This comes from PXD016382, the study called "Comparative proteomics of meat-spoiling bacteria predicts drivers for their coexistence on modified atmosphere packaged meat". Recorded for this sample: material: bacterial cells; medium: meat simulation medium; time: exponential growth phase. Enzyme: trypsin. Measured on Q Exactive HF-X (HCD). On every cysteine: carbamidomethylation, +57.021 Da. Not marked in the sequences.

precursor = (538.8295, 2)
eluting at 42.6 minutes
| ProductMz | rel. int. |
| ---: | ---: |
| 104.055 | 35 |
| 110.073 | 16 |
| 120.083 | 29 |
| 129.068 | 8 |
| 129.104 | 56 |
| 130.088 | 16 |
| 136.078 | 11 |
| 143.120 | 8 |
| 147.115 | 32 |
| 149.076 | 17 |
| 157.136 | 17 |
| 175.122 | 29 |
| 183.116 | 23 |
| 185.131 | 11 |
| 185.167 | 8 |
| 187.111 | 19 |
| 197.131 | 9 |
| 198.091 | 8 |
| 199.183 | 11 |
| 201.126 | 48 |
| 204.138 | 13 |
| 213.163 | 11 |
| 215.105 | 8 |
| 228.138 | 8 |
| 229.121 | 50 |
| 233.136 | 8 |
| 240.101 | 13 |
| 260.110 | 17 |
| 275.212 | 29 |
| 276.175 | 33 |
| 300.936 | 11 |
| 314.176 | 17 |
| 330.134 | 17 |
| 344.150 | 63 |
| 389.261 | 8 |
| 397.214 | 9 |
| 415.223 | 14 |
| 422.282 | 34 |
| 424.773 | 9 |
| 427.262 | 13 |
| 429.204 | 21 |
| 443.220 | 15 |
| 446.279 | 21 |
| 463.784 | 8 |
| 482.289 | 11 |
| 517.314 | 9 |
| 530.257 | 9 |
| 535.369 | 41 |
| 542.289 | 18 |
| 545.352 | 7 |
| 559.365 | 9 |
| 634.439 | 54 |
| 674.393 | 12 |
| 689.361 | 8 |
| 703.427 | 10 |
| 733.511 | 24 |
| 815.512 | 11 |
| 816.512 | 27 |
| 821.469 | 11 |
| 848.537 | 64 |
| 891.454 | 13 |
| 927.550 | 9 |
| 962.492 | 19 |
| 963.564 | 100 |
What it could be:
1) IDDVVLFKK	0.99
Molecular formula: C51H85N11O14
Neutral mass: 1075.644 Da
Fragment matches: 147.115 y1, 275.212 y2, 422.282 y3, 535.369 y4, 634.439 y5, 733.511 y6, 848.537 y7, 424.773 y7^2, 963.564 y8, 482.289 y8^2, 229.121 b2, 344.150 b3, 443.220 b4, 542.289 b5, 129.104 y1-H2O, 130.088 y1-NH3, 201.126 a2, 415.223 a4, 185.167 int VL-CO, 187.111 int DV-CO, 213.163 int VL, 215.105 int DV, 276.175 int FK, 314.176 int DVV, 330.134 int DDV, 389.261 int LFK, 427.262 int DVVL, 429.204 int DDVV, 120.083 immonium F